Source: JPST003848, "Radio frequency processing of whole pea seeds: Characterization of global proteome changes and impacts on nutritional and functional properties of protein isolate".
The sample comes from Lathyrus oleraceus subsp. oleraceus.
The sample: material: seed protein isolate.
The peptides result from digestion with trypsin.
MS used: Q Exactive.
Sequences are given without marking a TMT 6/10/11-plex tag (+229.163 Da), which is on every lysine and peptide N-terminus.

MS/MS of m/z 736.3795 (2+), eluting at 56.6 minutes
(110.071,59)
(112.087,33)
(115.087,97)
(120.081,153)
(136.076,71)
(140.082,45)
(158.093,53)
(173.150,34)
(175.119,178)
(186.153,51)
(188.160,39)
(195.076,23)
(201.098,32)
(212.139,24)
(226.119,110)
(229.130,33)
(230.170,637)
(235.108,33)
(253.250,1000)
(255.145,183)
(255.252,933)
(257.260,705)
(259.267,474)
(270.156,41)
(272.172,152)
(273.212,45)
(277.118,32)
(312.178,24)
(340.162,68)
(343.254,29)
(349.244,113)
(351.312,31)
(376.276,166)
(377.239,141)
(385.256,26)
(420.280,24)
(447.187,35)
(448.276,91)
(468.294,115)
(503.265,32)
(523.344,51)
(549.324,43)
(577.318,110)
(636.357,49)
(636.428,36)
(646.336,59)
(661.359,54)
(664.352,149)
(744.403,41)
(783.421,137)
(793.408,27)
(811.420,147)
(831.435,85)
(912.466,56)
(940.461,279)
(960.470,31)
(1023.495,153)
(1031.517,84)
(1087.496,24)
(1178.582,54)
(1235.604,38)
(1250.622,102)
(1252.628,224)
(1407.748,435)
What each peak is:
112.09: imm. R-NH3
120.08: imm. F
158.09: y1-NH3
175.12: y1
230.17: tag ion
255.15: y2-NH3
272.17: y2
349.24: a1
377.24: b1
385.26: y3
420.28: a2
448.28: b2
468.29: y4-CH4SO
549.32: a3
577.32: b3
636.36: a4
646.34: b4-H2O
664.35: b4
744.40: y6-CH4SO
783.42: a5
793.41: b5-H2O
811.42: b5
831.44: y7-CH4SO
912.47: a6
940.46: b6
1023.50: b7-CH4SO
1031.52: y9-CH4SO
1087.50: b7
Leading candidate: FAESFEM[Oxidation]IPR
Certainty: 0.99
Lower-ranked matches: none found
Modified residues: oxidation on M7 | Elemental formula: C64[13C]4H103N14[15N]O19S | Theoretical neutral mass: 1470.7380 Da | Precursor mass error: +4.4 ppm | Matched intensity: 39% | Bonds covered: 9 of 9 | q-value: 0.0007 | Neutral mass: 1470.744 Da | Order taken from the database: none